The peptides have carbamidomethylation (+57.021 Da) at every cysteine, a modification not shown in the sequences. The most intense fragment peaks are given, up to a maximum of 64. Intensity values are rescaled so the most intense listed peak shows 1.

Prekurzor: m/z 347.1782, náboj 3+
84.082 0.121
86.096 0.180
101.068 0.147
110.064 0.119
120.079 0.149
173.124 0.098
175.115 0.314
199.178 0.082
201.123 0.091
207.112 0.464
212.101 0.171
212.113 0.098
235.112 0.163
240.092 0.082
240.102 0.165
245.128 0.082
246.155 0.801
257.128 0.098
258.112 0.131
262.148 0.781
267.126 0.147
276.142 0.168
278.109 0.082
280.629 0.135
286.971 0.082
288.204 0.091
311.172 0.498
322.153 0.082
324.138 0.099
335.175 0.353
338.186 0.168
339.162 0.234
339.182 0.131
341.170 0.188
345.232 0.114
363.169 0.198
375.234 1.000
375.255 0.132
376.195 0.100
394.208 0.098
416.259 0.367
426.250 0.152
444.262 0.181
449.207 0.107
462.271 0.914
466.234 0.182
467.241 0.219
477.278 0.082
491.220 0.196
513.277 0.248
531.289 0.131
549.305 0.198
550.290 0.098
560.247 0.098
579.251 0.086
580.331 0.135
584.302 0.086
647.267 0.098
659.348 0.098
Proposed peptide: SFQQSSLSR
Estimated probability: 0.99
Mods: none
Formula: C43H70N14O16
Protein's organism: Homo sapiens
Neutral mass: 1038.513 Da
Order not fixed by the main ion series: S1-F2, S8-R9
Fragment assignments:
84.082 0.121 "none"
86.096 0.180 "immonium L/I"
101.068 0.147 "none"
110.064 0.119 "none"
120.079 0.149 "immonium F"
173.124 0.098 "none"
175.115 0.314 "none"
199.178 0.082 "none"
201.123 0.091 "int. SL"
207.112 0.464 "a2"
212.101 0.171 "none"
212.113 0.098 "none"
235.112 0.163 "b2"
240.092 0.082 "none"
240.102 0.165 "none"
245.128 0.082 "y2-17"
246.155 0.801 "none"
257.128 0.098 "none"
258.112 0.131 "none"
262.148 0.781 "y2"
267.126 0.147 "none"
276.142 0.168 "none"
278.109 0.082 "none"
280.629 0.135 "none"
286.971 0.082 "none"
288.204 0.091 "none"
311.172 0.498 "none"
322.153 0.082 "none"
324.138 0.099 "none"
335.175 0.353 "a3"
338.186 0.168 "none"
339.162 0.234 "none"
339.182 0.131 "y6(2+)"
341.170 0.188 "precursor-18(3+)"
345.232 0.114 "none"
363.169 0.198 "b3"
375.234 1.000 "y3"
375.255 0.132 "none"
376.195 0.100 "none"
394.208 0.098 "y7-18(2+)"
416.259 0.367 "none"
426.250 0.152 "none"
444.262 0.181 "y4-18"
449.207 0.107 "none"
462.271 0.914 "y4"
466.234 0.182 "none"
467.241 0.219 "none"
477.278 0.082 "none"
491.220 0.196 "b4"
513.277 0.248 "none"
531.289 0.131 "y5-18"
549.305 0.198 "y5"
550.290 0.098 "none"
560.247 0.098 "b5-18"
579.251 0.086 "none"
580.331 0.135 "none"
584.302 0.086 "none"
647.267 0.098 "b6-18"
659.348 0.098 "y6-18"

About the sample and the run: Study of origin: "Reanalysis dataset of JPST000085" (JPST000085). Species: Homo sapiens. The proteins were cleaved with trypsin. Run on TripleTOF 5600.